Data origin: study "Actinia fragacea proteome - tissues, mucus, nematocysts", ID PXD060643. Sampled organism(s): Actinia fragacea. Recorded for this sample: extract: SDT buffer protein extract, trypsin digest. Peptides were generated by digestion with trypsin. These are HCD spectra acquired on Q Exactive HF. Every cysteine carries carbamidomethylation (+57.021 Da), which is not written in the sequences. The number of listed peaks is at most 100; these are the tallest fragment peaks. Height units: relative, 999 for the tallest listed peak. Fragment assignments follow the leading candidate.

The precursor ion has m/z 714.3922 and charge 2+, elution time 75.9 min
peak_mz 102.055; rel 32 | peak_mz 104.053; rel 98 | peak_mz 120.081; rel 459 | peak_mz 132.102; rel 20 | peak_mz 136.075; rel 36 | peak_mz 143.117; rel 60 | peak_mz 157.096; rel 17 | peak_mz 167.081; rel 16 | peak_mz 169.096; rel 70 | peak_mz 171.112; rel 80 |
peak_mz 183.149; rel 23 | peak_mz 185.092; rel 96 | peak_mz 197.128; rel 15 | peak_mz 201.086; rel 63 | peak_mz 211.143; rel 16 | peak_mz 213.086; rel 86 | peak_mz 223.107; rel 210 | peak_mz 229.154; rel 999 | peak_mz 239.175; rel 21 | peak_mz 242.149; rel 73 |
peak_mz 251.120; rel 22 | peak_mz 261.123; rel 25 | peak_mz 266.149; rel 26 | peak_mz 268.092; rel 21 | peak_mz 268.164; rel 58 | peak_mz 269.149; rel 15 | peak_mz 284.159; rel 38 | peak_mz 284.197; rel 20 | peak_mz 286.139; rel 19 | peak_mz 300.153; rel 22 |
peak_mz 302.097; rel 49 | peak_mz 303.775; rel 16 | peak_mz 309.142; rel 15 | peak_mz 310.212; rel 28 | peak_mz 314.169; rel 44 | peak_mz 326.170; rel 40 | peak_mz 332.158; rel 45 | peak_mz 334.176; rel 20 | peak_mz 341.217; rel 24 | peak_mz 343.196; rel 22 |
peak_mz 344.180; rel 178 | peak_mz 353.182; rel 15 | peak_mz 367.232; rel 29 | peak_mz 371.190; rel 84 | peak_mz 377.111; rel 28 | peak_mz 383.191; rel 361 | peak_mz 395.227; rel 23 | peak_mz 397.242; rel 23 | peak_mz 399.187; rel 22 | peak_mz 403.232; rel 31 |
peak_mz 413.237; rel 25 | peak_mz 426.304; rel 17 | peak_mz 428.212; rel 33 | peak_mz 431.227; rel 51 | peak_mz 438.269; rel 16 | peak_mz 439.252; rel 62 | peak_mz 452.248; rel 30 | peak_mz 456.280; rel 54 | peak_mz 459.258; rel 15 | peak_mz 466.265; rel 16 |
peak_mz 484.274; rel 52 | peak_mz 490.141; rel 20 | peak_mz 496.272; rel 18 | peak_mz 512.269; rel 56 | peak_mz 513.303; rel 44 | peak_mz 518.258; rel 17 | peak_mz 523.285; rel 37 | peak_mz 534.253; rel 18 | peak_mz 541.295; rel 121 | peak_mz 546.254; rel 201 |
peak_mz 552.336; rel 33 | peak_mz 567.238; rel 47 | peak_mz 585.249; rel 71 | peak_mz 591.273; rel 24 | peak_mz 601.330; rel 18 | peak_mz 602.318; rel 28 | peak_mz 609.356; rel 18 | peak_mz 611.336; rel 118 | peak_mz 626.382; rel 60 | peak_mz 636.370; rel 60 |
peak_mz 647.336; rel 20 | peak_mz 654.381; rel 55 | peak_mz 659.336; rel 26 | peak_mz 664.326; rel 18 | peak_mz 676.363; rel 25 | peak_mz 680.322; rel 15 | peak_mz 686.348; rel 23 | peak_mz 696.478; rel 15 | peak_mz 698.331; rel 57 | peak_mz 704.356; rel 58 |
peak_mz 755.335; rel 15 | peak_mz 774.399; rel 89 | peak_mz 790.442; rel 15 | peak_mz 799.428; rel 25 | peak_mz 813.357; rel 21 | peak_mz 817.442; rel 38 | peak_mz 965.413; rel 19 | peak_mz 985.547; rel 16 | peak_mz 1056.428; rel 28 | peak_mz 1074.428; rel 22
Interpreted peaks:
102.06 → immonium E
132.10 → y_1
136.08 → immonium Y
143.12 → a_2
171.11 → b_2
211.14 → y_2-H2O
229.15 → y_2
242.15 → b_3
268.16 → PAV internal
284.20 → LGI internal
286.14 → AVD internal
300.15 → ELG internal
314.17 → IAE internal
326.17 → y_3-H2O
332.16 → YPA internal
334.18 → GIY internal
343.20 → a_4
344.18 → y_3
353.18 → b_4-H2O
371.19 → b_4
383.19 → PAVD internal
413.24 → ELGI internal
431.23 → GIYP internal
456.28 → a_5
466.27 → b_5-H2O
484.27 → b_5
496.27 → y_5-H2O
513.30 → a_6
523.29 → b_6-H2O
541.30 → b_6
611.34 → y_6
626.38 → a_7
636.37 → b_7-H2O
654.38 → b_7
774.40 → y_7
799.43 → b_8-H2O
817.44 → b_8
Best match: GIAELGIYPAVDPL
Match confidence: 99%
Other candidates: n/a
Mods: none
Molecular formula: C67H106N14O20
Theoretical neutral mass: 1426.7708 Da
Share of listed intensity explained: 53%
Protein: ATP synthase subunit beta (LOC116305101, A0A6P8IV21)
Residues: 416-429
Precursor neutral mass: 1426.770 Da
Peptide ends: one end was not made by the enzyme